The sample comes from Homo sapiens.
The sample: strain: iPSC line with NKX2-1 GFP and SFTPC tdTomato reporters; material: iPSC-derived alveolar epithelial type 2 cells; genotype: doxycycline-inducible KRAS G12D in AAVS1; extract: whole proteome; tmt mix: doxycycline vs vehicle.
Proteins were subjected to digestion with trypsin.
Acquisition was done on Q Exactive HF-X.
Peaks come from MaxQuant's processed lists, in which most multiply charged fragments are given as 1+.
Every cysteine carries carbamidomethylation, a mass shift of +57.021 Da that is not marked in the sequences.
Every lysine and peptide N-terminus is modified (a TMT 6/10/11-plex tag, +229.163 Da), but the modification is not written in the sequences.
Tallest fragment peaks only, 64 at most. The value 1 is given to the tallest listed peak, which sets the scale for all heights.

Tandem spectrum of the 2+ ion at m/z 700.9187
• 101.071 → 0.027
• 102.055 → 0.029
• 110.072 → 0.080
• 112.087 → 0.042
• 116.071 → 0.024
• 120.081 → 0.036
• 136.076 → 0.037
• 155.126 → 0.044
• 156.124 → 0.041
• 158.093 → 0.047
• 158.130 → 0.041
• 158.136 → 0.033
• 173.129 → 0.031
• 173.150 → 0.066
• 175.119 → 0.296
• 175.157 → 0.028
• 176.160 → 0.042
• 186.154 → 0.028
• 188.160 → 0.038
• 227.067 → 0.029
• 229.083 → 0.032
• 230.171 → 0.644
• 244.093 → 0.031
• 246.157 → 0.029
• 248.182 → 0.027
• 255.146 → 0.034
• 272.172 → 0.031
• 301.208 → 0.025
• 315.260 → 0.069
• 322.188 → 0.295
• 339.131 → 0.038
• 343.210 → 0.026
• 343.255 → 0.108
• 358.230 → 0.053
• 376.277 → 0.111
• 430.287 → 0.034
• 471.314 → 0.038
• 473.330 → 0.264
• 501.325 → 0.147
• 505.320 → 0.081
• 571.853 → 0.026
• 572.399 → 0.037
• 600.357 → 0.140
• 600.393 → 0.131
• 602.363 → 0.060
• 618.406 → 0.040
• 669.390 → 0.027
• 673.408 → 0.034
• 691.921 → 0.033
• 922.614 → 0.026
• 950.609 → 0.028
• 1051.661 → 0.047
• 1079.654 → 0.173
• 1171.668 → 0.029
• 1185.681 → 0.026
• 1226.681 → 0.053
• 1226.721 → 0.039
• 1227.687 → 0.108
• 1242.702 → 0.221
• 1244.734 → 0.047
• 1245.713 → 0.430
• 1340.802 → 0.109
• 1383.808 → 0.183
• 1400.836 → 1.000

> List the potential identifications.
LKSYEFR (highly likely, 90%)

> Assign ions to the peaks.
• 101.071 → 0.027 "?"
• 102.055 → 0.029 "E immonium"
• 110.072 → 0.080 "?"
• 112.087 → 0.042 "R-NH3 immonium"
• 116.071 → 0.024 "?"
• 120.081 → 0.036 "F immonium"
• 136.076 → 0.037 "Y immonium"
• 155.126 → 0.044 "?"
• 156.124 → 0.041 "?"
• 158.093 → 0.047 "y(1)-NH3+"
• 158.130 → 0.041 "?"
• 158.136 → 0.033 "?"
• 173.129 → 0.031 "?"
• 173.150 → 0.066 "?"
• 175.119 → 0.296 "y(1)+"
• 175.157 → 0.028 "?"
• 176.160 → 0.042 "?"
• 186.154 → 0.028 "?"
• 188.160 → 0.038 "?"
• 227.067 → 0.029 "?"
• 229.083 → 0.032 "?"
• 230.171 → 0.644 "cleaved tag"
• 244.093 → 0.031 "?"
• 246.157 → 0.029 "?"
• 248.182 → 0.027 "?"
• 255.146 → 0.034 "?"
• 272.172 → 0.031 "?"
• 301.208 → 0.025 "?"
• 315.260 → 0.069 "a(1)+"
• 322.188 → 0.295 "y(2)+"
• 339.131 → 0.038 "?"
• 343.210 → 0.026 "?"
• 343.255 → 0.108 "b(1)+"
• 358.230 → 0.053 "?"
• 376.277 → 0.111 "?"
• 430.287 → 0.034 "?"
• 471.314 → 0.038 "?"
• 473.330 → 0.264 "?"
• 501.325 → 0.147 "?"
• 505.320 → 0.081 "?"
• 571.853 → 0.026 "?"
• 572.399 → 0.037 "?"
• 600.357 → 0.140 "?"
• 600.393 → 0.131 "?"
• 602.363 → 0.060 "?"
• 618.406 → 0.040 "?"
• 669.390 → 0.027 "?"
• 673.408 → 0.034 "?"
• 691.921 → 0.033 "parent-H2O++"
• 922.614 → 0.026 "a(4)+"
• 950.609 → 0.028 "b(4)+"
• 1051.661 → 0.047 "a(5)+"
• 1079.654 → 0.173 "b(5)+"
• 1171.668 → 0.029 "?"
• 1185.681 → 0.026 "?"
• 1226.681 → 0.053 "?"
• 1226.721 → 0.039 "b(6)+"
• 1227.687 → 0.108 "?"
• 1242.702 → 0.221 "?"
• 1244.734 → 0.047 "?"
• 1245.713 → 0.430 "?"
• 1340.802 → 0.109 "?"
• 1383.808 → 0.183 "?"
• 1400.836 → 1.000 "parent+"